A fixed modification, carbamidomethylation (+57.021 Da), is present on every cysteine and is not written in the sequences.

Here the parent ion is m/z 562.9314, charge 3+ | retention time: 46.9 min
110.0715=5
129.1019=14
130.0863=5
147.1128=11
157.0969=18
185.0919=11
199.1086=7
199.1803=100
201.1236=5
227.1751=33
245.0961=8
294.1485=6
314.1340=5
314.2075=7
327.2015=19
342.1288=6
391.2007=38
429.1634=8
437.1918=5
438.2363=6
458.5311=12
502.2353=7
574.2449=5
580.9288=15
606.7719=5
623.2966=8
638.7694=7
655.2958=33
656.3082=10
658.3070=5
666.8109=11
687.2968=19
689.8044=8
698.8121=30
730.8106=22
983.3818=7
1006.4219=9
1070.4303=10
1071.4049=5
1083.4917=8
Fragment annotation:
110.0715 immonium H
129.1019 y(1)-H2O
130.0863 y(1)-NH3
147.1128 y(1)
157.0969 int. SP-CO
185.0919 int. SP
199.1803 a(2)
201.1236 int. IS
227.1751 b(2)
245.0961 int. PM(ox)
294.1485 y(2)
314.1340 int. SPE
314.2075 b(3)
327.2015 y(3)-CH4SO
342.1288 int. PED
391.2007 y(3)
429.1634 int. SPED
458.5311 y(11)+++
502.2353 y(4)-NH3
574.2449 y(9)++
606.7719 y(10)-CH4SO++
638.7694 y(10)++
655.2958 y(11)-CH4SO++
687.2968 y(11)++
698.8121 y(12)-CH4SO++
730.8106 y(12)++
1083.4917 y(9)-CH4SO
Proposed peptide: LISPEDM(ox)QTHQPM(ox)K
Conf.: 0.99
Could also be: none found
Formula: C70H115N19O25S2 | Precursor mass error: -1.7 ppm | Explained intensity: 81% | Bonds covered: 7 of 13 | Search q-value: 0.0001 | Protein match: Mitochondrial RNA-splicing protein MRS4 (MRS4, P23500) | Location: 109-122 | Observed mass: 1685.772 Da | Order not shown by the fragments: D6-Q11

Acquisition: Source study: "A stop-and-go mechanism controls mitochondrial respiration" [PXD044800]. Origin (species): Saccharomyces cerevisiae. Sample details: material: mitochondria. Protease: trypsin. Instrument of acquisition: Orbitrap Exploris 480.